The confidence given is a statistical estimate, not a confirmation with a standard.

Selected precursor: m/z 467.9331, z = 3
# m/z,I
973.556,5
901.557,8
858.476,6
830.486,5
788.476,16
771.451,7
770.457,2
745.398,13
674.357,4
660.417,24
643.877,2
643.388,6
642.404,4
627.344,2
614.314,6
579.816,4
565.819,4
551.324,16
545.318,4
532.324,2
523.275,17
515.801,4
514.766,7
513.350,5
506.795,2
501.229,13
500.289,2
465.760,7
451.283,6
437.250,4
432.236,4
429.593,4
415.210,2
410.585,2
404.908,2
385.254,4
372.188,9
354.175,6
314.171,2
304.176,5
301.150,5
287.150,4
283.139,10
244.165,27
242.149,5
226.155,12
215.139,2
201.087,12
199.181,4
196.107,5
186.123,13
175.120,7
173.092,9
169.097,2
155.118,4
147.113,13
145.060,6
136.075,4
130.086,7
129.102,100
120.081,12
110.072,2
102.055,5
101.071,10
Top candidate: DGKAELQFRIPK
ID confidence: 99%
Chemical formula: C63H104N18O18 | Theoretical neutral mass: 1400.7776 Da | Bond coverage: 11 of 11 | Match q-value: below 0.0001 | Protein: Transglutaminase-like domain-containing protein (DPMN_165243, A0A9D4EVQ6) | Protein positions: 993-1004 | Organism: Dreissena polymorpha
Ions assigned: 129.102 [y1-H2O], 244.165 [y2], 660.417 [y5], 523.275 [b9++], 788.476 [y6], 551.324 [y9++], 186.123 [internal GK], 147.113 [y1], 501.229 [b5], 201.087 [internal AE], 226.155 [y2-H2O], 120.081 [imm F], 283.139 [b3-H2O], 101.071 [imm Q], 173.092 [internal AE-CO], 372.188 [b4], 901.557 [y7], 771.451 [y6-NH3], 130.086 [y1-NH3], 354.175 [b4-H2O], 614.314 [b6], 643.388 [y5-NH3], 145.060 [a2], 451.283 [y7++], 304.176 [internal FR], 242.149 [internal LQ], 513.350 [y4], 301.150 [b3], 102.055 [imm E], 432.236 [internal QFR], 545.318 [internal LQFR], 429.593 [y11+++], 515.801 [y8++], 579.816 [b10++], 314.171 [internal AEL], 506.795 [y8-H2O++], 410.585 [y10+++], 643.877 [y11++]

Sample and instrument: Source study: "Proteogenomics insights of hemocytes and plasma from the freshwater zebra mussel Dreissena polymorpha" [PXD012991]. Source species: Dreissena polymorpha. Protein digestion was performed with trypsin. Instrument used: Q Exactive.